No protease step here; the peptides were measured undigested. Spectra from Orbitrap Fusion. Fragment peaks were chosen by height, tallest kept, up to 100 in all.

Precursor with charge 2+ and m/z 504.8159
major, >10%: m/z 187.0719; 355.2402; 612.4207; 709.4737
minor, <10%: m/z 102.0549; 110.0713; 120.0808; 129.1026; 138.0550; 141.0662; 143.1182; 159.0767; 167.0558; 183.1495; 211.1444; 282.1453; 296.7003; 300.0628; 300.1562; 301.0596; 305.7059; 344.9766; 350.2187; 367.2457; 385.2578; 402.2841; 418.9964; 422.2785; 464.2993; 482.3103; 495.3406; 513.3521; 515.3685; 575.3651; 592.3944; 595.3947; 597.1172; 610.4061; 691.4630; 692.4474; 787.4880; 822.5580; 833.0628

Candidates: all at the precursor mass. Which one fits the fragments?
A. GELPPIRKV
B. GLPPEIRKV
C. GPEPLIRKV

Option A.

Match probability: 99%
What each peak is: immonium E 102.0549; a_2 159.0767; int. LP-CO 183.1495; b_2 187.0719; int. LP 211.1444; b_3-H2O 282.1453; b_3 300.1562; y_6²⁺ 355.2402; int. PIR 367.2457; y_3-NH3 385.2578; y_3 402.2841; int. PPIR 464.2993; int. PIRK 495.3406; y_4 515.3685; int. PPIRK 592.3944; y_5-NH3 595.3947; y_5 612.4207; y_6-NH3 692.4474; y_6 709.4737; y_7 822.5580